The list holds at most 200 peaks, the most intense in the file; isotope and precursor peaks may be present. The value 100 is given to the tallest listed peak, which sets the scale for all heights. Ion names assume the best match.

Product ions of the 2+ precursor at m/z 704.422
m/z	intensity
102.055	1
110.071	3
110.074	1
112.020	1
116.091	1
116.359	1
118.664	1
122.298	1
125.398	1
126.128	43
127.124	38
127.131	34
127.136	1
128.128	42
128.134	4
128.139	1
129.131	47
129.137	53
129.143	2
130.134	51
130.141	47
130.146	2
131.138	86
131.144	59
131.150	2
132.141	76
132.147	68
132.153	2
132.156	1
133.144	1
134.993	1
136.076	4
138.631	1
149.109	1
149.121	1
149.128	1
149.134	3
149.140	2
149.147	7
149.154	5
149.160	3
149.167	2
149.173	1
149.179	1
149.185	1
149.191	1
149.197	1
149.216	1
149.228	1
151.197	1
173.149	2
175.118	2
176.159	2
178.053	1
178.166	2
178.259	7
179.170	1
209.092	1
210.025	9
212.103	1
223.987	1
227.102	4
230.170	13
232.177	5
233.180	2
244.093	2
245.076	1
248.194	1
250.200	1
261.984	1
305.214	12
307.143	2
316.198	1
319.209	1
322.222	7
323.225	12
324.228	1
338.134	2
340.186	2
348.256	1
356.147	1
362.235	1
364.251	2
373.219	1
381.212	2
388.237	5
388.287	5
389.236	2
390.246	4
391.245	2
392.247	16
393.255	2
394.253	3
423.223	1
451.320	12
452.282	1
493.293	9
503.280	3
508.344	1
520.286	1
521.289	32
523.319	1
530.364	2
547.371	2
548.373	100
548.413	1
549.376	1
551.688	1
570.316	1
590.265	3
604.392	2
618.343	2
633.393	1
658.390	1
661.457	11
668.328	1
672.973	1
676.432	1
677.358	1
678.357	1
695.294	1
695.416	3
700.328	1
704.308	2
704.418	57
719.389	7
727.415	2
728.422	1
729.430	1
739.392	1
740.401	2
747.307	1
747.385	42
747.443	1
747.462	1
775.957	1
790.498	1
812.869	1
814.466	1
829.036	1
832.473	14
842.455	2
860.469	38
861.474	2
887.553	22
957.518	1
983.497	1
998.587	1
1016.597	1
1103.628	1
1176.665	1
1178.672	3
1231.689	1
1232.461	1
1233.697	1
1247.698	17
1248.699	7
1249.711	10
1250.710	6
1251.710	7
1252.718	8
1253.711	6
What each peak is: y1 at 451.320, y2 at 548.373, y5 at 887.553, y6 at 1016.597, b1 at 392.247, b2 at 521.289, b5 at 860.469, b6 at 957.518, y2-H2O at 530.364, y6-H2O at 998.587, b2-H2O at 503.280, b5-H2O at 842.455, a1 at 364.251, a2 at 493.293, a5 at 832.473, prec-H2O^2+ at 695.416, prec^2+ at 704.418, internal PE-H2O at 209.092, internal PE at 227.102, internal ELP at 340.186, immonium E at 102.055, cleaved tag at 305.214, reporter at 126.128, reporter at 127.124, reporter at 127.131, reporter at 127.136, reporter at 128.128, reporter at 128.134, reporter at 128.139, reporter at 129.131, reporter at 129.137, reporter at 129.143, reporter at 130.134, reporter at 130.141, reporter at 130.146, reporter at 131.138, reporter at 131.144, reporter at 131.150, reporter at 132.141, reporter at 132.147, reporter at 132.153, reporter at 133.144, y2 M+1 at 549.376, b5 M+1 at 861.474
Putative peptide: [TMTpro]-SELPEPK[TMTpro] [about even]

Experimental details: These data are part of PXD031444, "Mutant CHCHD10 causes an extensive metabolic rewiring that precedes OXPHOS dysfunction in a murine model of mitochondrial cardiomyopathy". Organism: Mus musculus. Experimental condition: material: heart. Digestion protease: trypsin. The mass spectrometer used was Orbitrap Fusion Lumos, with HCD as the fragmentation method.